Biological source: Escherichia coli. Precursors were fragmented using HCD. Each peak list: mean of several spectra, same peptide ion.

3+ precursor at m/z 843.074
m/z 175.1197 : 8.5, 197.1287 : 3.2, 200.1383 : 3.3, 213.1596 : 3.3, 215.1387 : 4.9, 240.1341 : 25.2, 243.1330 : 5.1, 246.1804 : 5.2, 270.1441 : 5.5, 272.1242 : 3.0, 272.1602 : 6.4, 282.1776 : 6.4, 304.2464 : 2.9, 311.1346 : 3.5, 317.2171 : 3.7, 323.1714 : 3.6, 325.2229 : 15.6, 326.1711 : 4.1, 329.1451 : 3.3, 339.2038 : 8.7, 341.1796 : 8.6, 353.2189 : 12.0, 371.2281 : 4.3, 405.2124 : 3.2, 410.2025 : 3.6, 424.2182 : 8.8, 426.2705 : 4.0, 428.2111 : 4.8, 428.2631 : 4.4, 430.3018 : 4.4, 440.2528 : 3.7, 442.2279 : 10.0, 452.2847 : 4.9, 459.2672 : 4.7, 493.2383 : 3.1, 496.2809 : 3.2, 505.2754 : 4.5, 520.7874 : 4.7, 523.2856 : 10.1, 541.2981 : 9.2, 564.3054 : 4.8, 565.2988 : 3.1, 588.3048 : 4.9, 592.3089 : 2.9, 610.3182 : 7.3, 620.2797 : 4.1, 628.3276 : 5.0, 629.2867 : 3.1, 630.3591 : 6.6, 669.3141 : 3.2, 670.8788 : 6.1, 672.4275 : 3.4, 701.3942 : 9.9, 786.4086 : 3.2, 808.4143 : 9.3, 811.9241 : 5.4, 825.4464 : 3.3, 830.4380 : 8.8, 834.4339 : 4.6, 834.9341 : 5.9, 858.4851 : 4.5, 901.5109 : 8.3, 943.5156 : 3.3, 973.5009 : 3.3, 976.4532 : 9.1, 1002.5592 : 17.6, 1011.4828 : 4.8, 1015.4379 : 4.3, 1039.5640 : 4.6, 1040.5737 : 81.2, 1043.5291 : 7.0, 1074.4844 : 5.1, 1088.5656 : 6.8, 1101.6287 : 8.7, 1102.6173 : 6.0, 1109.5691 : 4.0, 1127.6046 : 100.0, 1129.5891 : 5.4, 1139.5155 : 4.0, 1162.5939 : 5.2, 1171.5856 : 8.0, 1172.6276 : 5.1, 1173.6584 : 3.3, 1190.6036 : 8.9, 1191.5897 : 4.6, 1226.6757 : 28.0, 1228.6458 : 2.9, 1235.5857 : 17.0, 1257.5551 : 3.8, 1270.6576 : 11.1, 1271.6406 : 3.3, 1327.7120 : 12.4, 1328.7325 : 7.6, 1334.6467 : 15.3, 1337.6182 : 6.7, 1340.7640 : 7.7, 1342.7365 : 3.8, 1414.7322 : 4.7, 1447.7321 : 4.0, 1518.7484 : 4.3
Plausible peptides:
#1 RTLC[Carbamidomethyl]VVQEGFPTYGGLEGGAMER | highly likely
Matched intensity: 8% | Bonds covered: 7 of 22 | Source protein: Tryptophanase (tnaA, P0A853) | Location: 295-317 | Organism: Escherichia coli | Order taken from the database: R1-G9, P11-T12, G14-E17, A20-E22
Annotation: y1 175.1197, y6 620.2797, y10 976.4532, y11 1139.5155, y13 1337.6182, y13++ 669.3141, b9 1043.5291, b10 1190.6036, b19++ 1011.4828, a10 1162.5939, b10 isotope 1191.5897